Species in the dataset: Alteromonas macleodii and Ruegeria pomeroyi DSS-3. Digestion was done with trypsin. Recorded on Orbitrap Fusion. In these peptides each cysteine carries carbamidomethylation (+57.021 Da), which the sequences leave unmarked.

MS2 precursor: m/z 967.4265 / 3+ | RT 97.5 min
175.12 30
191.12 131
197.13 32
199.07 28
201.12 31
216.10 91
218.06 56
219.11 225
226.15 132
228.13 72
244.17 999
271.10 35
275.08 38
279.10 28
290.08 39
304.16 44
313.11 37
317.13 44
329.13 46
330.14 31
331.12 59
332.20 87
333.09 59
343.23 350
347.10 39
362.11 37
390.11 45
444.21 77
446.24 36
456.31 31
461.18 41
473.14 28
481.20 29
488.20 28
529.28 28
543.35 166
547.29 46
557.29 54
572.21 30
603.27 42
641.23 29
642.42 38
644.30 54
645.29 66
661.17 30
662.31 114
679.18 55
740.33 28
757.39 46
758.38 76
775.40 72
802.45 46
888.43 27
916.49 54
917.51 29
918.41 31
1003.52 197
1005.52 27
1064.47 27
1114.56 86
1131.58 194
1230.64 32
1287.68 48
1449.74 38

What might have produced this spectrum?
{"AFINTDICEGCGDCGVQSNCVSIVPK": "high"}

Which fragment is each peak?
191.12 a2, 197.13 internal VP, 201.12 internal SI, 216.10 internal NT, 218.06 internal GC, 219.11 b2, 226.15 y2-H2O, 228.13 internal IN, 244.17 y2, 275.08 internal NC, 290.08 internal CE, 313.11 internal NTD-H2O, 317.13 internal CGV, 330.14 internal QSN, 331.12 internal NTD, 332.20 b3, 333.09 internal CGD, 343.23 y3, 347.10 internal CEG, 362.11 internal SNC, 390.11 internal GCGD, 444.21 internal INTD, 446.24 b4, 456.31 y4, 461.18 internal SNCV, 529.28 b5-H2O, 543.35 y5, 547.29 b5, 557.29 y10-H2O++, 642.42 y6, 644.30 b6-H2O, 645.29 b6-NH3, 662.31 b6, 757.39 b7-H2O, 758.38 b7-NH3, 775.40 b7, 802.45 y7, 916.49 y8, 918.41 b8-NH3, 1003.52 y9, 1064.47 b9, 1114.56 y10-NH3, 1131.58 y10, 1230.64 y11, 1287.68 y12